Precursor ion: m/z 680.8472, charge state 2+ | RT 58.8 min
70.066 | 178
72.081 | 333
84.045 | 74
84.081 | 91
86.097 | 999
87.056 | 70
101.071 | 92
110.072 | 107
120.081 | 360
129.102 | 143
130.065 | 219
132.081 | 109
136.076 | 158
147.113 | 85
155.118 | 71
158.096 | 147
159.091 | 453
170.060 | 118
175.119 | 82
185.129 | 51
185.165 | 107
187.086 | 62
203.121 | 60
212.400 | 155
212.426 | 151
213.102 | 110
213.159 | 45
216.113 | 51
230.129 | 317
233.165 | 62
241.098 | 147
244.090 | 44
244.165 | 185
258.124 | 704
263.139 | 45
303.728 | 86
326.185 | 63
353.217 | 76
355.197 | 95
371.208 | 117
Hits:
* WAIVDQFQEPK | high
Molecular formula: C64H93N15O18
Intensity explained: 67%
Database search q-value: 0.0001
Measured neutral mass: 1359.680 Da
Order not fixed by the main ion series: W1-A2, V4-E9
Fragment ions:
  70.07 immonium P
  72.08 immonium V
  84.05 immonium E-H2O
  84.08 immonium K-NH3
  86.10 immonium L/I
  101.07 immonium Q
  120.08 immonium F
  129.10 y1-H2O
  147.11 y1
  159.09 immonium W
  185.13 int AI
  185.17 int IV-CO
  213.16 int IV
  230.13 a2
  244.17 y2
  258.12 b2
  355.20 y3-H2O
  371.21 b3

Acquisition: Sampled organism(s): Fructobacillus tropaeoli. Recorded for this sample: strain: CRL 2034; material: cell-free extract; medium: MRSf; time: 24 h growth; extract: size-exclusion chromatography selenium peak fraction, trypsin digest. The protease here was trypsin. These are HCD spectra acquired on Q Exactive HF.